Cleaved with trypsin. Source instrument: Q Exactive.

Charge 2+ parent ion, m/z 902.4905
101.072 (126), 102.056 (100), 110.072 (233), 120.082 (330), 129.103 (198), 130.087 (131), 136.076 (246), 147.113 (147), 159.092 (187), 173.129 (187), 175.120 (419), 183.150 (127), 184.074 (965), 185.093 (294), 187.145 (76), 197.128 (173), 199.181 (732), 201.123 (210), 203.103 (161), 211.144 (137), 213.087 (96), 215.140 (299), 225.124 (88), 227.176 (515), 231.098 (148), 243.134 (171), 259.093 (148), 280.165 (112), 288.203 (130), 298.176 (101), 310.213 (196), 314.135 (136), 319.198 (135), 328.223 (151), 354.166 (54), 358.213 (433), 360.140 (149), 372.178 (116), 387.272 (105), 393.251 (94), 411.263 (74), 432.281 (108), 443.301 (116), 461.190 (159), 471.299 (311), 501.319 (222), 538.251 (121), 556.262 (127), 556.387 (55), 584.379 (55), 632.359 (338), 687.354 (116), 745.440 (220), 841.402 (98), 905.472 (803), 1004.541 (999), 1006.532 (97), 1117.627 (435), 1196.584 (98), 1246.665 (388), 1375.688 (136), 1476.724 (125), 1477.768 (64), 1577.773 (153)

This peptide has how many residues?
15 residues.

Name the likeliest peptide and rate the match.
LLTTEEIVC[+57.0215]LMNVLR
Assignment confidence: 99%

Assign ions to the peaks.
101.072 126 n/a
102.056 100 imm. E
110.072 233 n/a
120.082 330 n/a
129.103 198 n/a
130.087 131 n/a
136.076 246 n/a
147.113 147 n/a
159.092 187 n/a
173.129 187 n/a
175.120 419 y1+
183.150 127 n/a
184.074 965 n/a
185.093 294 internal TT-H2O
187.145 76 internal LT-CO
197.128 173 internal LT-H2O
199.181 732 a2+
201.123 210 n/a
203.103 161 internal TT
211.144 137 n/a
213.087 96 internal TE-H2O
215.140 299 internal LT
225.124 88 internal EI-H2O
227.176 515 b2+
231.098 148 internal TE
243.134 171 internal EI
259.093 148 internal EE
280.165 112 n/a
288.203 130 y2+
298.176 101 n/a
310.213 196 b3-H2O+
314.135 136 n/a
319.198 135 n/a
328.223 151 b3+
354.166 54 internal EEI-H2O
358.213 433 n/a
360.140 149 internal TEE
372.178 116 internal EEI
387.272 105 y3+
393.251 94 n/a
411.263 74 b4-H2O+
432.281 108 n/a
443.301 116 n/a
461.190 159 internal TTEE
471.299 311 n/a
501.319 222 y4+
538.251 121 n/a
556.262 127 n/a
556.387 55 n/a
584.379 55 n/a
632.359 338 y5+
687.354 116 b6+
745.440 220 y6+
841.402 98 n/a
905.472 803 y7+
1004.541 999 y8+
1006.532 97 n/a
1117.627 435 y9+
1196.584 98 n/a
1246.665 388 y10+
1375.688 136 n/a
1476.724 125 n/a
1477.768 64 n/a
1577.773 153 n/a

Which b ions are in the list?
b2, b3 and b6.

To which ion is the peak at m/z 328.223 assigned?
The annotation at m/z 328.223 is b3+, which stands for the first 3 residues (LLT), charge 1+.

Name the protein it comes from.
Uncharacterized protein (NCU09499, Q7S1H2), residues 754 to 768.